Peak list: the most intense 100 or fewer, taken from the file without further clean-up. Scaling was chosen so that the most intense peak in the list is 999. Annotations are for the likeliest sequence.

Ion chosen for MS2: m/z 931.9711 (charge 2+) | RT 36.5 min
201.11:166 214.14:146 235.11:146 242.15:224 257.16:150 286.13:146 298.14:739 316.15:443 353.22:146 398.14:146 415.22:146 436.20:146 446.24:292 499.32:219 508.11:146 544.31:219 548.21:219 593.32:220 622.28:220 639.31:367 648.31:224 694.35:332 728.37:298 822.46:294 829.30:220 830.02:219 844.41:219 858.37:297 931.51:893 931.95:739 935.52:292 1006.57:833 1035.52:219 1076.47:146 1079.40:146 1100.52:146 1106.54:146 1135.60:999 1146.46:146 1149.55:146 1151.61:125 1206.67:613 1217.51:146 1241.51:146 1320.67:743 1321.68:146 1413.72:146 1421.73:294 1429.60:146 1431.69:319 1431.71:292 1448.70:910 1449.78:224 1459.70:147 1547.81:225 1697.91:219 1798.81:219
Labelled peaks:
593.32 → y5+
694.35 → y6+
822.46 → y7+
935.52 → y8+
1006.57 → y9+
1135.60 → y10+
1206.67 → y11+
1320.67 → y12+
1448.70 → y13+
1547.81 → y14+
316.15 → b3+
415.22 → b4+
728.37 → b7+
1431.71 → y13-NH3+
298.14 → b3-H2O+
639.31 → b6-H2O+
1151.61 → b11-H2O+
242.15 → LQ internal
1321.68 → y12+ 13C
Match: DSLVQNAEALQTFDALK (confident)
Formula: C81H131N21O29
Calculated mass: 1861.9422 Da
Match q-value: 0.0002
Source protein: L-lactate dehydrogenase (lldD, A6TFK0)
Precursor neutral mass: 1861.928 Da
Residues whose order the peaks leave open: D1-L3, F13-K17

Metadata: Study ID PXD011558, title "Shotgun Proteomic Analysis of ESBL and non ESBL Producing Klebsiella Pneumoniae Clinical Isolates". The sample was prepared from Klebsiella pneumoniae subsp. pneumoniae KP5-1. Digestion was done with trypsin. These spectra were measured on TripleTOF 5600.